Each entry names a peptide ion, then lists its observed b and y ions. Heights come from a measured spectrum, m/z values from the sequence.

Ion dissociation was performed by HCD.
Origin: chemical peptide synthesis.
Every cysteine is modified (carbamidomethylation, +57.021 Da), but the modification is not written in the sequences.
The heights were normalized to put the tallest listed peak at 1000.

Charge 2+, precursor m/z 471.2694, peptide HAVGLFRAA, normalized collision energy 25
```text
> 161.09|16 "y2"
> 209.10|768 "b2"
> 308.17|168 "b3"
> 365.19|18 "b4"
> 391.23|70 "b7++"
> 426.75|56 "b8++"
> 464.26|46 "y4"
> 478.28|32 "b5"
> 577.35|37 "y5"
> 634.37|510 "y6"
> 733.44|1000 "y7"
> 804.47|533 "y8"
```

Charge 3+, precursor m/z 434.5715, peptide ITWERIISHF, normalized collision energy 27
```text
> 166.09|44 "y1"
> 215.14|74 "b2"
> 303.15|69 "y2"
> 343.68|5 "b5++"
> 386.73|22 "y6++"
> 390.18|64 "y3"
> 451.25|53 "y7++"
> 503.26|68 "y4"
> 544.29|614 "y8++"
> 594.81|1000 "y9++"
> 616.35|7 "y5"
> 686.36|12 "b5"
> 772.45|19 "y6"
> 799.45|68 "b6"
> 901.49|28 "y7"
> 999.56|5 "b8"
```

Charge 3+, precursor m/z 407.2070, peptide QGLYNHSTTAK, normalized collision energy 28
```text
> 147.11|382 "y1"
> 218.15|127 "y2"
> 319.20|92 "y3"
> 322.67|264 "y6++"
> 379.69|439 "y7++"
> 420.25|85 "y4"
> 461.22|1000 "y8++"
> 507.28|341 "y5"
> 517.77|269 "y9++"
> 546.28|220 "y10++"
> 644.34|155 "y6"
```